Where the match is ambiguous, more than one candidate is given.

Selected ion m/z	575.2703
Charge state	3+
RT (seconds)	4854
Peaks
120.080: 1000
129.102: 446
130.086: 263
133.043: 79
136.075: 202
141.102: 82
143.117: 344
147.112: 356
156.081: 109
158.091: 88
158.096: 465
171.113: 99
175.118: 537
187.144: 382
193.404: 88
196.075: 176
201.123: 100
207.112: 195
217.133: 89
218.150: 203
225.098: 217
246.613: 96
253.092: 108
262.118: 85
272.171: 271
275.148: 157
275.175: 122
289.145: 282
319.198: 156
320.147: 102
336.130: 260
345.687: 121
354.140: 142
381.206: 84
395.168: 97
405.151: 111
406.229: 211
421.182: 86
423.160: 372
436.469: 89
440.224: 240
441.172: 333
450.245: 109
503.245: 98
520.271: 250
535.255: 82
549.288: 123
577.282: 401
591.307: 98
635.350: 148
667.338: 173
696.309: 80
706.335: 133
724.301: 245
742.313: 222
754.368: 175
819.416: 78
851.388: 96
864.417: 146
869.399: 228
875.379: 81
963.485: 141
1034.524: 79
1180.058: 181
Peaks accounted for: 147.11 [y1 +K], 218.15 [y2 +A], 319.20 [y3 +T], 406.23 [y4 +S], 520.27 [y5 +N], 667.34 [y6 +F], 754.37 [y7 +S], 869.40 [y8 +D], 354.14 [b3 +ESH], 441.17 [b4 +S], 742.31 [b7 +PFG], 129.10 [y1-H2O], 130.09 [y1-NH3], 201.12 [y2-NH3], 503.25 [y5-NH3], 851.39 [y8-H2O], 336.13 [b3-H2O], 423.16 [b4-H2O], 724.30 [b7-H2O], 120.08 [Imm-F]
Leading candidate: ESHSPFGLDSFNSTAK
Posterior probability: 0.99
Molecular formula: C75H110N20O27; Precursor mass error: +2.4 ppm; Share of listed intensity explained: 43%; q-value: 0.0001; Source protein: Lysine-specific demethylase 3B (KDM3B, Q7LBC6); Location: 1250-1265; Species: Homo sapiens; Observed mass: 1722.789 Da; Residues whose order the peaks leave open: E1-H3, P5-G7

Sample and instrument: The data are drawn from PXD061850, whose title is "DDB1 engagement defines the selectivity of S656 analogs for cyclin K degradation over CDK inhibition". The sample was prepared from Homo sapiens. OCI-AML5 cells treated with DMSO or 8 µM S656 for 5 h, lysed in Triton X-100 buffer, trypsin digested; Q Exactive HF with FAIMS stepping six compensation voltages, m/z 540-661 window; PEAKS X Pro and DEP analysis. The sample: strain: OCI-AML5; material: cells. Peptides were produced with trypsin as the protease. Fragmentation: HCD; instrument: Q Exactive HF.